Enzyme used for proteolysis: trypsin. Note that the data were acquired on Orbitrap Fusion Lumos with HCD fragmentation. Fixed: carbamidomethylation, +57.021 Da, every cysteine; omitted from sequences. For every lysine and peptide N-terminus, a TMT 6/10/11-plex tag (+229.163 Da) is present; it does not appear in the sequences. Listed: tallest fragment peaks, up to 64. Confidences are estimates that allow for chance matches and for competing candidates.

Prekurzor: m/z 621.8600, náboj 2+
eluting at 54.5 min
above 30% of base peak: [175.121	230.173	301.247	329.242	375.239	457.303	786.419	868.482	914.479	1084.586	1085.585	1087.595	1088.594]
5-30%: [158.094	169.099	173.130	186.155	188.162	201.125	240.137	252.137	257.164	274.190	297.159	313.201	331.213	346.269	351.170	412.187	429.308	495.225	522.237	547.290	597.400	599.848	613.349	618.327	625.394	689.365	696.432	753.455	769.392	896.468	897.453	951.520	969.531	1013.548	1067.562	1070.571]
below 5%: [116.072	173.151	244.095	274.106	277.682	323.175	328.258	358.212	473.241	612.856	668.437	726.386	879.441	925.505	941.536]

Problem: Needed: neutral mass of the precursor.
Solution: M = (m/z − 1.00728) × 2 = 1241.705 Da.

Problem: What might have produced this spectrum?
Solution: VQPAAGDTVR
Reliability: 99%

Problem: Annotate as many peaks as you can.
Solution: y1 175.121 | y2 274.190 | y3 375.239 | y5 547.290 | y6 618.327 | y7 689.365 | y8 786.419 | y9 914.479 | b1 329.242 | b2 457.303 | b4 625.394 | b5 696.432 | b6 753.455 | b7 868.482 | b8 969.531 | y1-NH3 158.094 | y2-NH3 257.164 | y3-NH3 358.212 | y4-NH3 473.241 | y8-NH3 769.392 | y9-H2O 896.468 | y9-NH3 897.453 | b8-H2O 951.520 | a1 301.247 | a2 429.308 | a4 597.400 | a5 668.437 | a8 941.536 | precursor-H2O++ 612.856 | precursor-NH3++ 613.349 | internal PA 169.099 | internal TV-CO 173.130 | internal TV 201.125 | internal PAA 240.137 | internal AGD 244.095 | internal GDT 274.106 | internal QPA 297.159 | internal PAAGD 412.187 | whole tag 230.173

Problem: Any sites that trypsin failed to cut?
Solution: Zero.

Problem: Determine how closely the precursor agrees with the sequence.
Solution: Error in ppm: +9.9 (calculated m/z 621.8538).

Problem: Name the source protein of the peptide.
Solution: Nucleotide-binding protein Dhaf_3127 (Dhaf_3127, B8G089), residues 85 to 94.